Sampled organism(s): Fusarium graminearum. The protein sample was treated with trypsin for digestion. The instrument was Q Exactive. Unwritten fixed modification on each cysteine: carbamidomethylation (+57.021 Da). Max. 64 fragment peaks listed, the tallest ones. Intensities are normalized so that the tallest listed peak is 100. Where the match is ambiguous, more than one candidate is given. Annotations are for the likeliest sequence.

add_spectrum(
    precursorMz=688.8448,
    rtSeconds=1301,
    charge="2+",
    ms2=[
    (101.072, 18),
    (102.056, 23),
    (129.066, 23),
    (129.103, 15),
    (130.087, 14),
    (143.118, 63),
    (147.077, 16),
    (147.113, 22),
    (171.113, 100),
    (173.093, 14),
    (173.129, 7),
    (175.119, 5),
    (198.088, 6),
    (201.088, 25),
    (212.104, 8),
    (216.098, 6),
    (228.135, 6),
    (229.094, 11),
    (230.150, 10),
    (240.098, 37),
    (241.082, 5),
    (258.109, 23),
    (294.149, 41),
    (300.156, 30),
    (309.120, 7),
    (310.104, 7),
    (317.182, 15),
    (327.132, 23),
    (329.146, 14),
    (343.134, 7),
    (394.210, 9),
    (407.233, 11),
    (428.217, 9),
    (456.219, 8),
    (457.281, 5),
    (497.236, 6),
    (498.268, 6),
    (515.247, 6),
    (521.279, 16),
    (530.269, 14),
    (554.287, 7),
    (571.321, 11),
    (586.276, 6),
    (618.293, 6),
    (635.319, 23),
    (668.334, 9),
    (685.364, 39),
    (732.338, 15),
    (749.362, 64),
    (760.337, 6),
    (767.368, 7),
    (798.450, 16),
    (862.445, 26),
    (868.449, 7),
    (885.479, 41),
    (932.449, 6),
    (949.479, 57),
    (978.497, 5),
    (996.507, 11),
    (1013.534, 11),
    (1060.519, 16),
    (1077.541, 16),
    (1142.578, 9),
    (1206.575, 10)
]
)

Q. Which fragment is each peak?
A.
ion	m/z
b2	171.113
y6	749.362
a2	143.118
y8	949.479
y8-CH4SO	885.479
y2	294.149
y6-CH4SO	685.364
EQ-H2O internal	240.098
b3	300.156
y7	862.445
AE internal	201.088
EQ internal	258.109
y5	635.319
imm(E)	102.056
y1	147.113
imm(Q)	101.072
y7-CH4SO	798.450
y4	521.279
y9	1077.541
y9-NH3	1060.519
y6-NH3	732.338
y1-H2O	129.103
AEQ internal	329.146
y1-NH3	130.087
y9-H2O++	530.269
AE-CO internal	173.093
y3	407.233
NN internal	229.094
y5-CH4SO	571.321
y9-CH4SO	1013.534
y10	1206.575
y2-CH4SO	230.150
b4	428.217
y10-CH4SO	1142.578
INNN internal	456.219
NNN internal	343.134
b5-H2O	497.236
QS internal	216.098
y8-NH3	932.449
IN internal	228.135
y5-NH3	618.293
QS-H2O internal	198.088
b5	515.247
y4-CH4SO	457.281

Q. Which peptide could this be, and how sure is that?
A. VAEQSINNNLM[Oxidation]K
Confidence: very strong
Other contenders: none